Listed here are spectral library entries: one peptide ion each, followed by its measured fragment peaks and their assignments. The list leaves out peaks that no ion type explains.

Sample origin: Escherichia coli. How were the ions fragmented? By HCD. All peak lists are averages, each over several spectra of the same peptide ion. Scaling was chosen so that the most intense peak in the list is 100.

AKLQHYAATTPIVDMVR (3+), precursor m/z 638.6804
    136.076|31 "imm. Y"
    175.119|28 "y1"
    183.149|28 "int. PI-CO"
    200.139|7 "b2"
    211.144|14 "int. PI"
    242.149|8 "int. LQ"
    257.160|7 "y2-NH3"
    405.226|19 "y3"
    415.233|26 "y7(2+)"
    442.242|14 "b8(2+)"
    465.759|11 "y8(2+)"
    483.759|7 "b9-H2O(2+)"
    520.252|21 "y4"
    534.286|10 "b10-H2O(2+)"
    578.343|8 "b5"
    619.322|59 "y5"
    732.408|25 "y6"
    741.405|8 "b6"
    812.437|11 "b7"
    829.458|100 "y7"
    883.477|10 "b8"
    930.510|16 "y8"
    984.523|7 "b9"
    1085.565|7 "b10"
Conf.: 0.99

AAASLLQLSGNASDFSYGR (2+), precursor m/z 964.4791
    136.076|8 "imm. Y"
    143.082|8 "b2"
    175.119|10 "y1"
    214.119|8 "b3"
    232.141|15 "y2"
    283.140|15 "b4-H2O"
    301.151|13 "b4"
    343.198|9 "int. AASL"
    386.241|14 "a5"
    395.204|11 "y3"
    396.224|30 "b5-H2O"
    414.235|27 "b5"
    482.234|14 "y4"
    499.324|8 "a6"
    509.308|13 "b6-H2O"
    527.318|18 "b6"
    629.304|28 "y5"
    637.368|8 "b7-H2O"
    655.377|15 "b7"
    744.331|8 "y6"
    749.357|13 "y14-NH3(2+)"
    768.462|11 "b8"
    831.363|19 "y7"
    902.400|16 "y8"
    1016.443|12 "y9"
    1073.464|51 "y10"
    1143.475|7 "y11-NH3"
    1160.497|100 "y11"
    1273.582|58 "y12"
    1384.614|16 "y13-NH3"
    1401.637|41 "y13"
    1514.718|21 "y14"
Conf.: 0.99